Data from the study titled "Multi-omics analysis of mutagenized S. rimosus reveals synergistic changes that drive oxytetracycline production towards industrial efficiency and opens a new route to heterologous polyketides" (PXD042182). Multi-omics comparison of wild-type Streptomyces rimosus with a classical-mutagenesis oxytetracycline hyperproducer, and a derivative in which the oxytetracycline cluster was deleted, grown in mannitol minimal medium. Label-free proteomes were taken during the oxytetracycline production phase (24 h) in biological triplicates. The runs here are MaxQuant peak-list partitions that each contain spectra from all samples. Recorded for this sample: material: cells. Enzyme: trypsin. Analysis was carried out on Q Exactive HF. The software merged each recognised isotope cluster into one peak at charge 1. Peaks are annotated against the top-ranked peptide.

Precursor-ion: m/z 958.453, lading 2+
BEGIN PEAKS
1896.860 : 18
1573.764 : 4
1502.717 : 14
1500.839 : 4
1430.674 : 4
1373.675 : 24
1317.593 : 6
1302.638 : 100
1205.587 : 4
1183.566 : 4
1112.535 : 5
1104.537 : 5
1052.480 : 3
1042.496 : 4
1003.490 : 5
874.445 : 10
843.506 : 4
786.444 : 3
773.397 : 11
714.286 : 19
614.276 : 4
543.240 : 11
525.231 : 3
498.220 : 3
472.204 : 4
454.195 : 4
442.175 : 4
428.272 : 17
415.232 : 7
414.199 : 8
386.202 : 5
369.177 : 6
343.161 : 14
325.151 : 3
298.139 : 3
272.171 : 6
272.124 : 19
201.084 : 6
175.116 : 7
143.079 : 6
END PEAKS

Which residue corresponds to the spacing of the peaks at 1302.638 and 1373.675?
Peak-to-peak difference 71.037; matches alanine (A), residue mass 71.037.

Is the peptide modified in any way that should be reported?
None.

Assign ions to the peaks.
{"y7": 773.40, "y8 +T": 874.45, "y9 +E": 1003.49, "y10 +T": 1104.54, "y11 +T": 1205.59, "y12 +P": 1302.64, "y13 +A": 1373.68, "y14 +E": 1502.72, "y15 +A": 1573.76, "b3 +AAE": 272.12, "b4 +A": 343.16, "b5 +A": 414.20, "b6 +E": 543.24, "b7 +A": 614.28, "b4-H2O": 325.15, "b6-H2O": 525.23, "a5": 386.20, "int EAP": 298.14, "int AEAP": 369.18}

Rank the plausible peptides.
AAEAAEAPTTETPMAGLER - high, 99%

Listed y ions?
y7, y8, y9, y10, y11, y12, y13, y14 and y15.

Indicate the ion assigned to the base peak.
For m/z 1302.638, the assignment is y12: the last 12 residues (PTTETPMAGLER), charge 1+.

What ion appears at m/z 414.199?
You are looking at b5 at m/z 414.199, which corresponds to the first 5 residues (AAEAA), charge 1+.

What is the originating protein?
Thymidylate kinase (tmk1, A0ABY3Z2K3), residues 892 to 910.